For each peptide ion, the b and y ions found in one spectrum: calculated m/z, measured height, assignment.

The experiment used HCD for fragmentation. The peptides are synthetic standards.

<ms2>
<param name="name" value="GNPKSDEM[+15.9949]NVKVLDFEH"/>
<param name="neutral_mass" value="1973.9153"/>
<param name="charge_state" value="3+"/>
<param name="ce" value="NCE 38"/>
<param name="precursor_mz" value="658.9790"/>
<peaks>
<Peak mass_to_charge="156.077" height="100" label="y1"/>
<Peak mass_to_charge="172.072" height="11" label="b2"/>
<Peak mass_to_charge="269.124" height="1" label="b3"/>
<Peak mass_to_charge="285.119" height="10" label="y2"/>
<Peak mass_to_charge="380.187" height="3" label="y6(2+)"/>
<Peak mass_to_charge="397.219" height="1" label="b4"/>
<Peak mass_to_charge="432.188" height="12" label="y3"/>
<Peak mass_to_charge="438.182" height="1" label="b8(2+)"/>
<Peak mass_to_charge="444.235" height="2" label="y7(2+)"/>
<Peak mass_to_charge="484.251" height="1" label="b5"/>
<Peak mass_to_charge="493.769" height="1" label="y8(2+)"/>
<Peak mass_to_charge="547.215" height="10" label="y4"/>
<Peak mass_to_charge="550.790" height="1" label="y9(2+)"/>
<Peak mass_to_charge="599.278" height="2" label="b6"/>
<Peak mass_to_charge="624.308" height="1" label="y10(2+)"/>
<Peak mass_to_charge="660.299" height="11" label="y5"/>
<Peak mass_to_charge="688.829" height="1" label="y11(2+)"/>
<Peak mass_to_charge="714.861" height="1" label="b13(2+)"/>
<Peak mass_to_charge="728.321" height="3" label="b7"/>
<Peak mass_to_charge="746.343" height="1" label="y12(2+)"/>
<Peak mass_to_charge="759.367" height="10" label="y6"/>
<Peak mass_to_charge="789.859" height="2" label="y13(2+)"/>
<Peak mass_to_charge="853.906" height="1" label="y14(2+)"/>
<Peak mass_to_charge="875.356" height="1" label="b8"/>
<Peak mass_to_charge="887.462" height="8" label="y7"/>
<Peak mass_to_charge="986.531" height="1" label="y8"/>
<Peak mass_to_charge="989.399" height="1" label="b9"/>
<Peak mass_to_charge="1088.468" height="1" label="b10"/>
<Peak mass_to_charge="1100.573" height="1" label="y9"/>
</peaks>
</ms2>

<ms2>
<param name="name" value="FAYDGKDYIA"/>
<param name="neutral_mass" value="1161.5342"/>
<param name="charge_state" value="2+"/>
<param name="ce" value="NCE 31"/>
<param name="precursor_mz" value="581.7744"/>
<peaks>
<Peak mass_to_charge="203.139" height="16" label="y2"/>
<Peak mass_to_charge="219.113" height="100" label="b2"/>
<Peak mass_to_charge="382.176" height="6" label="b3"/>
<Peak mass_to_charge="399.177" height="3" label="b7(2+)"/>
<Peak mass_to_charge="480.709" height="2" label="b8(2+)"/>
<Peak mass_to_charge="497.203" height="13" label="b4"/>
<Peak mass_to_charge="554.225" height="2" label="b5"/>
<Peak mass_to_charge="609.324" height="5" label="y5"/>
<Peak mass_to_charge="666.346" height="27" label="y6"/>
<Peak mass_to_charge="682.320" height="8" label="b6"/>
<Peak mass_to_charge="781.373" height="34" label="y7"/>
<Peak mass_to_charge="797.346" height="31" label="b7"/>
<Peak mass_to_charge="944.436" height="56" label="y8"/>
<Peak mass_to_charge="960.410" height="87" label="b8"/>
<Peak mass_to_charge="1015.473" height="17" label="y9"/>
<Peak mass_to_charge="1073.494" height="6" label="b9"/>
</peaks>
</ms2>

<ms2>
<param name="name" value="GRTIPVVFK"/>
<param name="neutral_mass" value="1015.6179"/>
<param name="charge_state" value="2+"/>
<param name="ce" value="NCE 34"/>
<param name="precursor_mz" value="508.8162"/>
<peaks>
<Peak mass_to_charge="147.113" height="50" label="y1"/>
<Peak mass_to_charge="214.130" height="3" label="b2"/>
<Peak mass_to_charge="263.161" height="28" label="b5(2+)"/>
<Peak mass_to_charge="294.181" height="68" label="y2"/>
<Peak mass_to_charge="295.189" height="9" label="y5(2+)"/>
<Peak mass_to_charge="312.695" height="5" label="b6(2+)"/>
<Peak mass_to_charge="315.178" height="3" label="b3"/>
<Peak mass_to_charge="362.229" height="3" label="b7(2+)"/>
<Peak mass_to_charge="393.250" height="11" label="y3"/>
<Peak mass_to_charge="428.262" height="12" label="b4"/>
<Peak mass_to_charge="435.763" height="1" label="b8(2+)"/>
<Peak mass_to_charge="480.305" height="1" label="y8(2+)"/>
<Peak mass_to_charge="492.318" height="1" label="y4"/>
<Peak mass_to_charge="525.314" height="1" label="b5"/>
<Peak mass_to_charge="589.371" height="8" label="y5"/>
<Peak mass_to_charge="624.383" height="83" label="b6"/>
<Peak mass_to_charge="702.455" height="2" label="y6"/>
<Peak mass_to_charge="723.451" height="100" label="b7"/>
<Peak mass_to_charge="803.503" height="2" label="y7"/>
<Peak mass_to_charge="870.520" height="22" label="b8"/>
</peaks>
</ms2>

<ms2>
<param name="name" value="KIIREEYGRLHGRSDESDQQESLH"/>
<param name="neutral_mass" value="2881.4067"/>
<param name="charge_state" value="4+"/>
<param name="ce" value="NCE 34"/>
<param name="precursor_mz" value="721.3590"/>
<peaks>
<Peak mass_to_charge="156.077" height="100" label="y1"/>
<Peak mass_to_charge="269.161" height="7" label="y2"/>
<Peak mass_to_charge="356.193" height="4" label="y3"/>
<Peak mass_to_charge="485.235" height="2" label="y4"/>
<Peak mass_to_charge="573.325" height="7" label="b9(2+)"/>
<Peak mass_to_charge="604.327" height="12" label="b15(3+)"/>
<Peak mass_to_charge="647.341" height="4" label="b16(3+)"/>
<Peak mass_to_charge="705.326" height="4" label="y18(3+)"/>
<Peak mass_to_charge="714.694" height="33" label="b18(3+)"/>
<Peak mass_to_charge="757.381" height="7" label="b19(3+)"/>
<Peak mass_to_charge="769.457" height="3" label="b6"/>
<Peak mass_to_charge="800.067" height="8" label="b20(3+)"/>
<Peak mass_to_charge="843.081" height="22" label="b21(3+)"/>
<Peak mass_to_charge="872.092" height="29" label="b22(3+)"/>
<Peak mass_to_charge="905.987" height="3" label="b15(2+)"/>
<Peak mass_to_charge="909.786" height="22" label="b23(3+)"/>
</peaks>
</ms2>

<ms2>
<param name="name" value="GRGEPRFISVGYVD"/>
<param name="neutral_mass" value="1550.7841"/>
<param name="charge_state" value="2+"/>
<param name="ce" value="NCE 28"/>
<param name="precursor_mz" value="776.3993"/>
<peaks>
<Peak mass_to_charge="134.045" height="2" label="y1"/>
<Peak mass_to_charge="214.130" height="11" label="b2"/>
<Peak mass_to_charge="233.113" height="11" label="y2"/>
<Peak mass_to_charge="400.194" height="79" label="b4"/>
<Peak mass_to_charge="457.254" height="8" label="b8(2+)"/>
<Peak mass_to_charge="500.770" height="6" label="b9(2+)"/>
<Peak mass_to_charge="550.304" height="10" label="b10(2+)"/>
<Peak mass_to_charge="578.815" height="4" label="b11(2+)"/>
<Peak mass_to_charge="653.348" height="4" label="b6"/>
<Peak mass_to_charge="660.346" height="38" label="b12(2+)"/>
<Peak mass_to_charge="709.881" height="100" label="b13(2+)"/>
<Peak mass_to_charge="747.889" height="4" label="y13(2+)"/>
<Peak mass_to_charge="752.383" height="4" label="y7"/>
<Peak mass_to_charge="1152.605" height="51" label="y10"/>
<Peak mass_to_charge="1338.669" height="12" label="y12"/>
</peaks>
</ms2>

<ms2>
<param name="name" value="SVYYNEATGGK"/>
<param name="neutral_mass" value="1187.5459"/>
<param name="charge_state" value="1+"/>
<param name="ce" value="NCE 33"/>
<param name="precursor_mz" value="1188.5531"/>
<peaks>
<Peak mass_to_charge="187.108" height="17" label="b2"/>
<Peak mass_to_charge="204.134" height="12" label="y2"/>
<Peak mass_to_charge="261.156" height="39" label="y3"/>
<Peak mass_to_charge="350.171" height="65" label="b3"/>
<Peak mass_to_charge="362.203" height="100" label="y4"/>
<Peak mass_to_charge="433.241" height="97" label="y5"/>
<Peak mass_to_charge="513.234" height="15" label="b4"/>
<Peak mass_to_charge="562.283" height="62" label="y6"/>
<Peak mass_to_charge="627.277" height="9" label="b5"/>
<Peak mass_to_charge="676.326" height="76" label="y7"/>
<Peak mass_to_charge="756.320" height="30" label="b6"/>
<Peak mass_to_charge="827.357" height="8" label="b7"/>
<Peak mass_to_charge="839.389" height="54" label="y8"/>
<Peak mass_to_charge="928.405" height="6" label="b8"/>
<Peak mass_to_charge="985.426" height="7" label="b9"/>
<Peak mass_to_charge="1002.453" height="60" label="y9"/>
</peaks>
</ms2>

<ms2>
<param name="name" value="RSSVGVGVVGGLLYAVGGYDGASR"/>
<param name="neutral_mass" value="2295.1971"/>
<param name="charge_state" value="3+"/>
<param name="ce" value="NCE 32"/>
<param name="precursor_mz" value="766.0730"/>
<peaks>
<Peak mass_to_charge="175.119" height="7" label="y1"/>
<Peak mass_to_charge="262.151" height="4" label="y2"/>
<Peak mass_to_charge="322.180" height="2" label="b7(2+)"/>
<Peak mass_to_charge="333.188" height="2" label="y3"/>
<Peak mass_to_charge="371.714" height="5" label="b8(2+)"/>
<Peak mass_to_charge="390.210" height="33" label="y4"/>
<Peak mass_to_charge="421.248" height="6" label="b9(2+)"/>
<Peak mass_to_charge="430.241" height="3" label="b4"/>
<Peak mass_to_charge="449.759" height="10" label="b10(2+)"/>
<Peak mass_to_charge="478.270" height="19" label="b11(2+)"/>
<Peak mass_to_charge="505.237" height="10" label="y5"/>
<Peak mass_to_charge="534.812" height="27" label="b12(2+)"/>
<Peak mass_to_charge="586.331" height="6" label="b6"/>
<Peak mass_to_charge="591.354" height="14" label="b13(2+)"/>
<Peak mass_to_charge="643.352" height="7" label="b7"/>
<Peak mass_to_charge="668.300" height="9" label="y6"/>
<Peak mass_to_charge="672.885" height="4" label="b14(2+)"/>
<Peak mass_to_charge="708.404" height="2" label="b15(2+)"/>
<Peak mass_to_charge="725.321" height="34" label="y7"/>
<Peak mass_to_charge="742.421" height="17" label="b8"/>
<Peak mass_to_charge="782.343" height="100" label="y8"/>
<Peak mass_to_charge="841.489" height="11" label="b9"/>
<Peak mass_to_charge="881.411" height="43" label="y9"/>
<Peak mass_to_charge="898.510" height="4" label="b10"/>
<Peak mass_to_charge="952.448" height="33" label="y10"/>
<Peak mass_to_charge="955.532" height="41" label="b11"/>
<Peak mass_to_charge="1068.616" height="34" label="b12"/>
<Peak mass_to_charge="1115.512" height="32" label="y11"/>
<Peak mass_to_charge="1181.700" height="26" label="b13"/>
<Peak mass_to_charge="1228.596" height="7" label="y12"/>
<Peak mass_to_charge="1344.763" height="3" label="b14"/>
<Peak mass_to_charge="1415.801" height="5" label="b15"/>
<Peak mass_to_charge="1455.723" height="2" label="y15"/>
</peaks>
</ms2>

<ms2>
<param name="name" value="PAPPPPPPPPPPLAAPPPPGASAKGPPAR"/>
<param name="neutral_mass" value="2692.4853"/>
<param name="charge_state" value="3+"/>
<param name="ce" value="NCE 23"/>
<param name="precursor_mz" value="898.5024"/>
<peaks>
<Peak mass_to_charge="169.097" height="3" label="b2"/>
<Peak mass_to_charge="175.119" height="1" label="y1"/>
<Peak mass_to_charge="266.150" height="2" label="b3"/>
<Peak mass_to_charge="363.203" height="3" label="b4"/>
<Peak mass_to_charge="440.262" height="1" label="y4"/>
<Peak mass_to_charge="460.255" height="2" label="b5"/>
<Peak mass_to_charge="497.283" height="1" label="y5"/>
<Peak mass_to_charge="553.309" height="9" label="y12(2+)"/>
<Peak mass_to_charge="557.308" height="1" label="b6"/>
<Peak mass_to_charge="601.836" height="8" label="y13(2+)"/>
<Peak mass_to_charge="650.362" height="100" label="y14(2+)"/>
<Peak mass_to_charge="654.361" height="1" label="b7"/>
<Peak mass_to_charge="685.881" height="5" label="y15(2+)"/>
<Peak mass_to_charge="721.399" height="1" label="y16(2+)"/>
<Peak mass_to_charge="751.414" height="1" label="b8"/>
<Peak mass_to_charge="1008.559" height="1" label="y11"/>
<Peak mass_to_charge="1105.611" height="4" label="y12"/>
<Peak mass_to_charge="1117.626" height="1" label="y24(2+)"/>
<Peak mass_to_charge="1202.664" height="10" label="y13"/>
<Peak mass_to_charge="1299.717" height="14" label="y14"/>
<Peak mass_to_charge="1370.754" height="1" label="y15"/>
<Peak mass_to_charge="1394.783" height="4" label="b15"/>
</peaks>
</ms2>

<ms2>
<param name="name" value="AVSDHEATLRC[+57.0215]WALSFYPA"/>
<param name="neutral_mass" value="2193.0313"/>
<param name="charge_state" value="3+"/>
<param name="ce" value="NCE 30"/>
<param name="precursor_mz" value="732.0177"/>
<peaks>
<Peak mass_to_charge="171.113" height="1" label="b2"/>
<Peak mass_to_charge="187.108" height="100" label="y2"/>
<Peak mass_to_charge="258.145" height="1" label="b3"/>
<Peak mass_to_charge="350.171" height="5" label="y3"/>
<Peak mass_to_charge="510.231" height="2" label="b5"/>
<Peak mass_to_charge="540.775" height="1" label="b10(2+)"/>
<Peak mass_to_charge="620.791" height="2" label="b11(2+)"/>
<Peak mass_to_charge="639.273" height="3" label="b6"/>
<Peak mass_to_charge="710.310" height="2" label="b7"/>
<Peak mass_to_charge="713.830" height="7" label="b12(2+)"/>
<Peak mass_to_charge="749.349" height="17" label="b13(2+)"/>
<Peak mass_to_charge="805.891" height="15" label="b14(2+)"/>
<Peak mass_to_charge="811.358" height="1" label="b8"/>
<Peak mass_to_charge="849.407" height="24" label="b15(2+)"/>
<Peak mass_to_charge="922.941" height="10" label="b16(2+)"/>
<Peak mass_to_charge="924.442" height="2" label="b9"/>
<Peak mass_to_charge="968.954" height="1" label="y16(2+)"/>
<Peak mass_to_charge="1004.473" height="6" label="b17(2+)"/>
<Peak mass_to_charge="1080.543" height="1" label="b10"/>
<Peak mass_to_charge="1497.690" height="1" label="b13"/>
</peaks>
</ms2>

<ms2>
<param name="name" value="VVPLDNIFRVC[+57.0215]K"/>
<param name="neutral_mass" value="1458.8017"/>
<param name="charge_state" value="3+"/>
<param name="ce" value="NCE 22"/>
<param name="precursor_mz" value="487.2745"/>
<peaks>
<Peak mass_to_charge="147.113" height="1" label="y1"/>
<Peak mass_to_charge="199.144" height="11" label="b2"/>
<Peak mass_to_charge="307.143" height="1" label="y2"/>
<Peak mass_to_charge="406.212" height="1" label="y3"/>
<Peak mass_to_charge="468.758" height="1" label="y7(2+)"/>
<Peak mass_to_charge="526.271" height="3" label="y8(2+)"/>
<Peak mass_to_charge="562.313" height="1" label="y4"/>
<Peak mass_to_charge="582.813" height="2" label="y9(2+)"/>
<Peak mass_to_charge="631.340" height="100" label="y10(2+)"/>
<Peak mass_to_charge="680.874" height="1" label="y11(2+)"/>
<Peak mass_to_charge="709.381" height="1" label="y5"/>
<Peak mass_to_charge="822.465" height="1" label="y6"/>
<Peak mass_to_charge="936.508" height="1" label="y7"/>
<Peak mass_to_charge="1051.535" height="1" label="y8"/>
<Peak mass_to_charge="1164.619" height="1" label="y9"/>
</peaks>
</ms2>